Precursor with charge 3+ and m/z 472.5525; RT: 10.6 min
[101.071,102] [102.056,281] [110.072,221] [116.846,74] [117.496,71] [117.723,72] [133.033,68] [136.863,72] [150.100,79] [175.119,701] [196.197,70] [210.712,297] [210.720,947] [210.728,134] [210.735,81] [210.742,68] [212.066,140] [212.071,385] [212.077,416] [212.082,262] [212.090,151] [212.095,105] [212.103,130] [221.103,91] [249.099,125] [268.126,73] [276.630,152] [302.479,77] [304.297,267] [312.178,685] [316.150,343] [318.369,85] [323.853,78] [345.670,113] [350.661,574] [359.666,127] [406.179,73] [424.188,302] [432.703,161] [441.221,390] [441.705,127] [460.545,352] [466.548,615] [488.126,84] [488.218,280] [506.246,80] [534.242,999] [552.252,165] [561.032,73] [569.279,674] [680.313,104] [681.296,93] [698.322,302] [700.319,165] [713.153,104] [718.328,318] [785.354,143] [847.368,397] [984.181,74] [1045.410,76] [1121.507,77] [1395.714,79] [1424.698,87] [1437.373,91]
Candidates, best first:
1. (pyro)-QHREPSEQEHR (almost certain, 99%)
Modified residues: cyclisation to pyroglutamate on the N-terminus | Formula: C57H86N22O21 | Monoisotopic mass: 1414.6338 Da | Backbone bonds with an ion: 8 of 10 | Precursor neutral mass: 1414.636 Da
Identified fragments: {"imm. Q": 101.071, "imm. E": 102.056, "imm. H": 110.072, "y1": 175.119, "a2": 221.103, "b2": 249.099, "y4-NH3^2": 276.630, "y2": 312.178, "b5^2": 316.150, "b6-H2O^2": 350.661, "b6^2": 359.666, "b7^2": 424.188, "y7-H2O^2": 432.703, "y3": 441.221, "y7^2": 441.705, "parent-H2O^3": 466.548, "b8^2": 488.218, "a4": 506.246, "b4": 534.242, "y4-NH3": 552.252, "y4": 569.279, "y5-H2O": 680.313, "y5-NH3": 681.296, "y5": 698.322, "b6-H2O": 700.319, "b6": 718.328, "y6": 785.354, "b7": 847.368}

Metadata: The sample comes from Homo sapiens. The sample: strain: U2OS; material: cells; method: Q Exactive HF; fraction: F0. Digestion of the proteins employed trypsin. Ion dissociation was performed by HCD.